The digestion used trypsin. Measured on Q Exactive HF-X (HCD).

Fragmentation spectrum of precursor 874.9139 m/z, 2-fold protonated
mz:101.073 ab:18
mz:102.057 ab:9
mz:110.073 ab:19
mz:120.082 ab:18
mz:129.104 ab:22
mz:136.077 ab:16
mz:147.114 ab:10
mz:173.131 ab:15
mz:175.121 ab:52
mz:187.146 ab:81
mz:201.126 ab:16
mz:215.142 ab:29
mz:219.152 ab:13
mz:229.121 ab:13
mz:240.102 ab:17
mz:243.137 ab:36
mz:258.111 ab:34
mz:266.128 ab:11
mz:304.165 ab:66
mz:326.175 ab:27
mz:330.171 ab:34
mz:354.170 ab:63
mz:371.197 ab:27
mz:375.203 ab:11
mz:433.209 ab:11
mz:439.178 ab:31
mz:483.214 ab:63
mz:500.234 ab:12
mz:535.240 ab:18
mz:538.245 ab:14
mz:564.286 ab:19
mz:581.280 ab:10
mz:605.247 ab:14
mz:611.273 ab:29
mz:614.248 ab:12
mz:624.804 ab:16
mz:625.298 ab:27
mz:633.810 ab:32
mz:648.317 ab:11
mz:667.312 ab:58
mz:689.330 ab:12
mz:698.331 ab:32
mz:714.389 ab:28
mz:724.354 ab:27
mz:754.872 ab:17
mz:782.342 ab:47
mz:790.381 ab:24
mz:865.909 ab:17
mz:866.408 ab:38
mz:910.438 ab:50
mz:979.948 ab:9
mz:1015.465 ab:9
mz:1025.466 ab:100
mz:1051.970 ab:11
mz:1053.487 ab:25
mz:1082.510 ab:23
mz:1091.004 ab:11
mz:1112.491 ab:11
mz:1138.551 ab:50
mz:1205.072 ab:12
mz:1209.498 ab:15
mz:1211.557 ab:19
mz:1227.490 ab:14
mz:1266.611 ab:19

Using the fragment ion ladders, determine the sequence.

Precursor m/z 874.9139, charge 2+, neutral mass 1747.813 Da.

y-ion ladder, read starting at the C-terminus, from H2O plus a proton (19.018):
y1 175.121: +156.103 = R
y2 304.165: +129.044 = E
y3 433.209: +129.044 = E
y5 667.312: +234.103 = a gap consistent with A + Y, or F + S, or H + P
y6 782.342: +115.030 = D
y7 910.438: +128.096 = K
y8 1025.466: +115.028 = D
y9 1138.551: +113.085 = L/I
y10 1266.611: +128.060 = Q
What remains between the final y ion and the whole peptide (MH+)? 482.21 = an unresolved gap

Take a proton (1.007) as the start and read the b series from the N-terminus:
b ion 354.170: +353.163 = an unresolved gap
b ion 483.214: +129.044 = E
b ion 611.273: +128.059 = Q
b ion 724.354: +113.081 = L/I
b ion 1082.510: +358.156 = an unresolved gap

Partial sequence: [353.163 Da]EQLDKD[234.103 Da]EER. Each L may be isoleucine.

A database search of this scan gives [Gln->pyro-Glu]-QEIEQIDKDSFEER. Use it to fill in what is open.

353.163 = [Gln->pyro-Glu]-QEI (calculated 353.159)
234.103 = SF (calculated 234.100)
Calculated mass 1747.790 Da; observed 1747.813 Da.

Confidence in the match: confident, 99%
Peak identities: 101.073 imm. Q; 102.057 imm. E; 120.082 imm. F; 175.121 y1; 201.126 internal ID-CO; 215.142 internal EI-CO; 229.121 internal ID; 240.102 internal EQ-H2O; 243.137 internal EI; 258.111 internal EQ; 304.165 y2; 326.175 a3; 354.170 b3; 371.197 internal IEQ; 433.209 y3; 483.214 b4; 611.273 b5; 624.804 y10-H2O^2; 625.298 y10-NH3^2; 633.810 y10^2; 667.312 y5; 689.330 y11-H2O^2; 698.331 y11^2; 724.354 b6; 754.872 y12^2; 782.342 y6; 865.909 precursor-H2O^2; 866.408 precursor-NH3^2; 910.438 y7; 1025.466 y8; 1082.510 b9; 1138.551 y9; 1266.611 y10
Likely interfering peptide: DWHVVSEETFENEK, charge 2, m/z 874.90; its peaks: 147.114 y1; 439.178 b3; 538.245 b4; 1112.491 y9; 1211.557 y10